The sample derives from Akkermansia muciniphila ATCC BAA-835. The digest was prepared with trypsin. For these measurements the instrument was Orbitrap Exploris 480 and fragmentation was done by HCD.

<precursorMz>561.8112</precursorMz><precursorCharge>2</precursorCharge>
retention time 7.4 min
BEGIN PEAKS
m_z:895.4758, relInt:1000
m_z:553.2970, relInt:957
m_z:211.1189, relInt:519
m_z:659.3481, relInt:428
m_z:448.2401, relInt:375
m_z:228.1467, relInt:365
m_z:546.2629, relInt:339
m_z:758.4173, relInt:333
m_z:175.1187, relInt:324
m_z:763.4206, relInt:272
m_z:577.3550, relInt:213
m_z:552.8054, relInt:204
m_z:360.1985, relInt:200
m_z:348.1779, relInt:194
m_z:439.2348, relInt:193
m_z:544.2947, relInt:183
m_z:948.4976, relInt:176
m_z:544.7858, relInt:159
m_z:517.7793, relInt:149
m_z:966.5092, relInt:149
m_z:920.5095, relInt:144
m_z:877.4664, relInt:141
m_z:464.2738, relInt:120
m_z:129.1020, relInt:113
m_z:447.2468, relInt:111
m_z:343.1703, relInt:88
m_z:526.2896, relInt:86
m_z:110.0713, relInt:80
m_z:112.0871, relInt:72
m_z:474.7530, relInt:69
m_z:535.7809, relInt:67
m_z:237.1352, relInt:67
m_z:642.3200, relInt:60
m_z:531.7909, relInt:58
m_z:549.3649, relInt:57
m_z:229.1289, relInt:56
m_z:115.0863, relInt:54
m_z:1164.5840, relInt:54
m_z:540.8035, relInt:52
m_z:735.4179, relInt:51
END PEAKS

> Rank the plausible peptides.
ARHVIGENAR
Confidence: confident, 99%

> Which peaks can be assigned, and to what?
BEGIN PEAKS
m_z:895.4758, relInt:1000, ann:y(8)+
m_z:553.2970, relInt:957, ann:parent-NH3++
m_z:211.1189, relInt:519, ann:b(2)-NH3+
m_z:659.3481, relInt:428, ann:y(6)+
m_z:448.2401, relInt:375, ann:y(8)++
m_z:228.1467, relInt:365, ann:b(2)+
m_z:546.2629, relInt:339, ann:y(5)+
m_z:758.4173, relInt:333, ann:y(7)+
m_z:175.1187, relInt:324, ann:y(1)+
m_z:763.4206, relInt:272, ann:b(7)+
m_z:577.3550, relInt:213, ann:b(5)+
m_z:552.8054, relInt:204, ann:parent-H2O++
m_z:360.1985, relInt:200, ann:y(3)+
m_z:348.1779, relInt:194, ann:b(3)-NH3+
m_z:439.2348, relInt:193, ann:b(8)++
m_z:544.2947, relInt:183, ann:none
m_z:948.4976, relInt:176, ann:b(9)+
m_z:544.7858, relInt:159, ann:none
m_z:517.7793, relInt:149, ann:y(9)-NH3++
m_z:966.5092, relInt:149, ann:none
m_z:920.5095, relInt:144, ann:a(9)+
m_z:877.4664, relInt:141, ann:b(8)+
m_z:464.2738, relInt:120, ann:b(4)+
m_z:129.1020, relInt:113, ann:none
m_z:447.2468, relInt:111, ann:b(4)-NH3+
m_z:343.1703, relInt:88, ann:y(3)-NH3+
m_z:526.2896, relInt:86, ann:y(9)++
m_z:110.0713, relInt:80, ann:immonium H
m_z:112.0871, relInt:72, ann:immonium R-NH3
m_z:474.7530, relInt:69, ann:b(9)++
m_z:535.7809, relInt:67, ann:none
m_z:237.1352, relInt:67, ann:internal HV
m_z:642.3200, relInt:60, ann:y(6)-NH3+
m_z:531.7909, relInt:58, ann:none
m_z:549.3649, relInt:57, ann:a(5)+
m_z:229.1289, relInt:56, ann:y(2)-NH3+
m_z:115.0863, relInt:54, ann:none
m_z:1164.5840, relInt:54, ann:none
m_z:540.8035, relInt:52, ann:none
m_z:735.4179, relInt:51, ann:none
END PEAKS

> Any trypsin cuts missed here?
The number of missed sites is 1: after R2.